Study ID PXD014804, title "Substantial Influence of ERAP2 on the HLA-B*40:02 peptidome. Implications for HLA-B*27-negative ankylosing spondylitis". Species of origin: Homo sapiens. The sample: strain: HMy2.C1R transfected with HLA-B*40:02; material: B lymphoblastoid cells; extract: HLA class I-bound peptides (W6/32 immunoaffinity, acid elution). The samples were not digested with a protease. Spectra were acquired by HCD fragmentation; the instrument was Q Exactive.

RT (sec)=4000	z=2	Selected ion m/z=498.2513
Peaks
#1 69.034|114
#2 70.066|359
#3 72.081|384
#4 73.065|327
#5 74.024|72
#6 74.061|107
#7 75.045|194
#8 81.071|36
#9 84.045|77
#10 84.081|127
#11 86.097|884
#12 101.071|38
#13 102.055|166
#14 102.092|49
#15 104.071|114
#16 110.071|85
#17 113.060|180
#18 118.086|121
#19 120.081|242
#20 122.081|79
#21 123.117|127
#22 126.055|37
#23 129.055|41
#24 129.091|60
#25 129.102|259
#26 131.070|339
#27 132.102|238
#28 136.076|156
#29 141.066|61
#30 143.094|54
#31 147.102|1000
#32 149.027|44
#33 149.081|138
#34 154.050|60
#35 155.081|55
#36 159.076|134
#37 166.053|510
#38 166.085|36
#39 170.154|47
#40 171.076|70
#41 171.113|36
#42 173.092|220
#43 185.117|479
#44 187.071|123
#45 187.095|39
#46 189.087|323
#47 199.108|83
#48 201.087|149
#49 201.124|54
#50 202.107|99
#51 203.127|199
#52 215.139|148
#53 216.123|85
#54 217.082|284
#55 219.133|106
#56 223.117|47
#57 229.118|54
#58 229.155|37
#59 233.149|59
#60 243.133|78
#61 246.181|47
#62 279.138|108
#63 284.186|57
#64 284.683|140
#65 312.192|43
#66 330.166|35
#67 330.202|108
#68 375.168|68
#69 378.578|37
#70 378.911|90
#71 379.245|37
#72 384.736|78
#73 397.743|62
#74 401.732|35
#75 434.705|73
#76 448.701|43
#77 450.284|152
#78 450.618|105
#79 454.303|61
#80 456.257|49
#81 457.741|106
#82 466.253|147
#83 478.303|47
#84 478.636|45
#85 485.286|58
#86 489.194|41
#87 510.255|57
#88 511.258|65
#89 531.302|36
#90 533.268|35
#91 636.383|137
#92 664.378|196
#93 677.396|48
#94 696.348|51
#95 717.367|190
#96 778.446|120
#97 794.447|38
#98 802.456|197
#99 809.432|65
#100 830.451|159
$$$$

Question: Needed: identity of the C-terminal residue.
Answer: Methionine (M)

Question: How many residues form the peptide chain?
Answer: Peptide length = 8 residues.

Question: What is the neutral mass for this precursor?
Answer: The expression (m/z − 1.00728) × 2 evaluates to 994.488 Da.

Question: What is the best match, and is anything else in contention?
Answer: GEIRFNLM[Oxidation] [near certain, 98%]

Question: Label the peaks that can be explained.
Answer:
- E-H2O immonium, 84.045
- L/I immonium, 86.097
- E immonium, 102.055
- F immonium, 120.081
- a2, 159.076
- y1, 166.053
- b2, 187.071
- y2-CH4SO, 215.139
- y2, 279.138
- y3-H2O, 375.168
- b4, 456.257
- p-CH4SO++, 466.253
- y5, 696.348
- b6, 717.367
- a7, 802.456
- y6, 809.432
- b7, 830.451